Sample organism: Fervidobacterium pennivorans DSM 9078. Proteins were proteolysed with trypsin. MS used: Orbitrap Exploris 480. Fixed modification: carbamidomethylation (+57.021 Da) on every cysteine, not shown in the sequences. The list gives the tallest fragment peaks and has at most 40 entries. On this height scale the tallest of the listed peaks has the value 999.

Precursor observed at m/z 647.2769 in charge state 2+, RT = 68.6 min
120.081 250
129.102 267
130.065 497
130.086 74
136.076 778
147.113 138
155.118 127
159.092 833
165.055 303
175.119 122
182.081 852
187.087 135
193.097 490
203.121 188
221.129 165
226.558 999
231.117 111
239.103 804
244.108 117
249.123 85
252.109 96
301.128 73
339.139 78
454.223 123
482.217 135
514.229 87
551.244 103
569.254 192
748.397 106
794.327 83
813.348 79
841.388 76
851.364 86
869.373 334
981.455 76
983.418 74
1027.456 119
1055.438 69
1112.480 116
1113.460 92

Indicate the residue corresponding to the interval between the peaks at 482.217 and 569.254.
Measured gap 87.037 versus residue mass 87.032: a match to serine (S).

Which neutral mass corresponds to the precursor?
The value is 1292.539 Da, the product of (m/z − 1.00728) and 2.

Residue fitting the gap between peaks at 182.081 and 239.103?
The match is glycine (G): gap 57.022, residue mass 57.021.

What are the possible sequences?
VMNHSWGGWGY 99%

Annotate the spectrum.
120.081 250 ?
129.102 267 ?
130.065 497 ?
130.086 74 ?
136.076 778 imm(Y)
147.113 138 ?
155.118 127 ?
159.092 833 imm(W)
165.055 303 ?
175.119 122 ?
182.081 852 y1
187.087 135 ?
193.097 490 ?
203.121 188 a2
221.129 165 ?
226.558 999 ?
231.117 111 b2
239.103 804 y2
244.108 117 internal WG
249.123 85 ?
252.109 96 internal NH
301.128 73 internal WGG
339.139 78 internal NHS
454.223 123 a4
482.217 135 b4
514.229 87 ?
551.244 103 b5-H2O
569.254 192 b5
748.397 106 ?
794.327 83 ?
813.348 79 ?
841.388 76 ?
851.364 86 b8-H2O
869.373 334 b8
981.455 76 ?
983.418 74 ?
1027.456 119 ?
1055.438 69 ?
1112.480 116 b10
1113.460 92 ?

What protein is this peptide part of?
Fervidolysin (fls, Q93LQ6), residues 291 to 301; the same sequence is also encoded elsewhere (other genes: 4).

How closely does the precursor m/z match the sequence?
Using the theoretical m/z of 647.2771, one obtains an error of -0.3 ppm.